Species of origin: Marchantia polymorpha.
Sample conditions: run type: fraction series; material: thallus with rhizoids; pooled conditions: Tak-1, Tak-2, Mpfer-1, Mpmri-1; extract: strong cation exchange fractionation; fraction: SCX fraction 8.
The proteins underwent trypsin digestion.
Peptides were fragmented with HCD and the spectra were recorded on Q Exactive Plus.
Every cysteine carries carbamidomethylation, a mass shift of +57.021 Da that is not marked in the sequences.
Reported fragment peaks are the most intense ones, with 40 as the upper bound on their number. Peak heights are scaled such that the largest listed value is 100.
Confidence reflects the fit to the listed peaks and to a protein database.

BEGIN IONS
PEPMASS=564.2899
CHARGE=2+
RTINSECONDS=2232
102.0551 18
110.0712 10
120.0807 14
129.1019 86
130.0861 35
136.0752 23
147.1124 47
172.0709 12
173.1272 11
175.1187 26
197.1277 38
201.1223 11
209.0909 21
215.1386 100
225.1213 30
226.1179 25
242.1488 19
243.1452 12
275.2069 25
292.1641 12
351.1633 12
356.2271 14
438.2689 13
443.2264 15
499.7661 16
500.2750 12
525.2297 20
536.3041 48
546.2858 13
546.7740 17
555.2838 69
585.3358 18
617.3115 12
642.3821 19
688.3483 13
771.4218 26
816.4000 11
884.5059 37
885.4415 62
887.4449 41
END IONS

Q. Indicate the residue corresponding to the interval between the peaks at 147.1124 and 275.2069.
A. Measured gap 128.0945 versus residue mass 128.0950: a match to lysine (K).

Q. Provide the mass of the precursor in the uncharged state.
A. In daltons, 1126.565, from (m/z − 1.00728) × 2.

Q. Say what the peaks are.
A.
- y_1, 147.1124
- y_2, 275.2069
- y_3, 438.2689
- y_4, 585.3358
- y_7, 885.4415
- y_7 2+, 443.2264
- y_8 2+, 499.7661
- y_1-H2O, 129.1019
- y_1-NH3, 130.0861
- b_2-H2O, 225.1213
- b_5-H2O, 525.2297
- a_1, 102.0551
- a_2, 215.1386
- prec-H2O 2+, 555.2838
- int GN, 172.0709
- int YK, 292.1641
- imm. F, 120.0807
- imm. Y, 136.0752

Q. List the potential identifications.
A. ELGNEFYKK [0.99]
Apparently also in the isolation window: NKIEPLEGVK/2 at m/z 563.83, with b_2 243.1452, b_3 356.2271, y_6 642.3821, y_7 771.4218, y_8 884.5059